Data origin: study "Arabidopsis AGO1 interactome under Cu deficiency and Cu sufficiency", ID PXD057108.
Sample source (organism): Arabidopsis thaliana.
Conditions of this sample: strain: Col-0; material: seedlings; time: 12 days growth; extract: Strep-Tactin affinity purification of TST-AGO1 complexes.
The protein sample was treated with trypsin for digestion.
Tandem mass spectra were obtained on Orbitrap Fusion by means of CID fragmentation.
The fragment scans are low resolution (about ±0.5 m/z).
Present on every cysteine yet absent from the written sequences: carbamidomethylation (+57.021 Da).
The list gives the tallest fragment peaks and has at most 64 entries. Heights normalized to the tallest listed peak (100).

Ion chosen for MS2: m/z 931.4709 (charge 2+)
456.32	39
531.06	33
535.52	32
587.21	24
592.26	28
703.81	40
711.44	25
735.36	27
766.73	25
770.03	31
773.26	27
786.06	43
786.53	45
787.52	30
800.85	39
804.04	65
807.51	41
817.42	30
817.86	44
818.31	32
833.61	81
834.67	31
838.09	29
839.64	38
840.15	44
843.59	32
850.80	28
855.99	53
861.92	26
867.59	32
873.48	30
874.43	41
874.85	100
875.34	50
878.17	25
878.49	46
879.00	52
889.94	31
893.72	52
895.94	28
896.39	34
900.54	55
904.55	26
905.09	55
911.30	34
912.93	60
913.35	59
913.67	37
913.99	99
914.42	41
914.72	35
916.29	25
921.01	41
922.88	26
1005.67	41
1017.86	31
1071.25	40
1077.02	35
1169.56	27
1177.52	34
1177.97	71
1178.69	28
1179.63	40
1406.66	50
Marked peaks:
833.61 → y8
804.04 → y17++
1406.66 → y15
786.53 → b9
1005.67 → y10
456.32 → b5
839.64 → y18++
1177.52 → y12
535.52 → y5
834.67 → y8 isotope
766.73 → b17++
Interpretation: (+42.01)-AAAAEGGDTAGDAKVGFLAK
Assignment confidence: probable, 85%
Formula: C80H128N22O29
Precursor mass error: +2.9 ppm
Share of listed intensity explained: 19%
Measured neutral mass: 1860.927 Da